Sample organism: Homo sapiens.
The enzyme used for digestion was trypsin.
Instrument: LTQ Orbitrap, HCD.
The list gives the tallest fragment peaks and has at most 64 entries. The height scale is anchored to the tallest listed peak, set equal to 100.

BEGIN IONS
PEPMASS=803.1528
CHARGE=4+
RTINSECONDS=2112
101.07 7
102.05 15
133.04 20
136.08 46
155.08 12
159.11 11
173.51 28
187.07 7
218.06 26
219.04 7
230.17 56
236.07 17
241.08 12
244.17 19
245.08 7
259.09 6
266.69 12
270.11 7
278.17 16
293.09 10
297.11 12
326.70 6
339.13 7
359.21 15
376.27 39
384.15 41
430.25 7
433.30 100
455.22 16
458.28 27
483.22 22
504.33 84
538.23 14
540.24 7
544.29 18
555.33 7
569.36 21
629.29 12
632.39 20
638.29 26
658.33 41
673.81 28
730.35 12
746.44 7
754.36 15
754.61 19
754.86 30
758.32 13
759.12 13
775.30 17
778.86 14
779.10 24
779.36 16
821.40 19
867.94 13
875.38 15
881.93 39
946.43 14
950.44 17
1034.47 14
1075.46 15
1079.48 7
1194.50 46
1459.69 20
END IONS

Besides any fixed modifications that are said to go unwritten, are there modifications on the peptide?
Yes, this peptide has a TMT 6/10/11-plex tag on the N-terminus, a TMT 6/10/11-plex tag on K11 and a TMT 6/10/11-plex tag on K22.

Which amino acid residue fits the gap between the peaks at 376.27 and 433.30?
The gap comes to 57.03. The residue that fits is glycine (G), residue mass 57.02.

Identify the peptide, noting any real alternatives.
(tmt)-EANNYEEDPNK(tmt)PTSWTENQAGK(tmt)
Match confidence: almost certain, 99%
Also possible: n/a

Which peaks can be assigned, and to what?
101.07 (imm. Q), 102.05 (imm. E), 136.08 (imm. Y), 230.17 (intact tag), 359.21 (b1), 376.27 (y1), 430.25 (b2), 433.30 (y2), 504.33 (y3), 544.29 (b3), 569.36 (PNK(tmt) internal), 632.39 (y4), 658.33 (b4), 746.44 (y5), 821.40 (b5), 881.93 (b11²⁺), 950.44 (b6), 1079.48 (b7), 1194.50 (b8)